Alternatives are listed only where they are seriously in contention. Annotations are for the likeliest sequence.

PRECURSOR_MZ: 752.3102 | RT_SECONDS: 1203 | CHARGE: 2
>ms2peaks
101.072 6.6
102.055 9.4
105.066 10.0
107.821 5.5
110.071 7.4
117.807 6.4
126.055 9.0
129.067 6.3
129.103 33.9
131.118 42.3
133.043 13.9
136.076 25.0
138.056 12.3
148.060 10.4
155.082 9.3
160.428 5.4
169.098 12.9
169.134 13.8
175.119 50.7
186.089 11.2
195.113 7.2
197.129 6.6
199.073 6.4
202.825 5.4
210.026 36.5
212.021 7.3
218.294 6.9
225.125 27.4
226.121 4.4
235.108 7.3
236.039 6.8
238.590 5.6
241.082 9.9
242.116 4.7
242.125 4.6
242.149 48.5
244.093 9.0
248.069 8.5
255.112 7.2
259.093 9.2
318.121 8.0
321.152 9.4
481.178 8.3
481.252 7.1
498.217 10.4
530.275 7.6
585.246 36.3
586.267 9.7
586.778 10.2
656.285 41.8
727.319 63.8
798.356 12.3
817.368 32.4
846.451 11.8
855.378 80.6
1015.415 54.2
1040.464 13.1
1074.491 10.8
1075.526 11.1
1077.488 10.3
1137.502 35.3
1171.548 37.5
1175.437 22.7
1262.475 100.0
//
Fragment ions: 175.119 is y1+ +R, 498.217 is y3+ +YC[Carbamidomethyl], 585.246 is y4+ +S, 656.285 is y5+ +A, 727.319 is y6+ +A, 798.356 is y7+ +A, 855.378 is y8+ +G, 1015.415 is y9+ +C[Carbamidomethyl], 1175.437 is y10+ +C[Carbamidomethyl], 1262.475 is y11+ +S, 242.149 is b2+ +LQ, 318.121 is y2-NH3+, 225.125 is b2-NH3+, 129.067 is internal GA, 248.069 is internal SC[Carbamidomethyl], 101.072 is imm Q, 133.043 is imm C(cam), 136.076 is imm Y
Peptide: LQSC[Carbamidomethyl]C[Carbamidomethyl]GAAASYC[Carbamidomethyl]R 99%
Chemical formula: C58H94N20O21S3; Explained intensity: 52%; Bond coverage: 10 of 12; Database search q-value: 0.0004

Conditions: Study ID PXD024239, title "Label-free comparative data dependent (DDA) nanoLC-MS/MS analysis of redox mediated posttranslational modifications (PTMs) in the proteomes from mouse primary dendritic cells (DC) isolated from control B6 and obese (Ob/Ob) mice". Species sampled: Mus musculus. Splenic dendritic cells (Flt3-L expanded) lysed; reduced (TCEP), alkylated (iodoacetamide), digested with Lys-C, trypsin and Glu-C; C18 desalted. Easy nLC 1000, 120 min gradient, Q Exactive HF positive DDA top15 HCD; technical duplicates. The protein sample was treated with trypsin for digestion. Analysis was carried out on Q Exactive HF.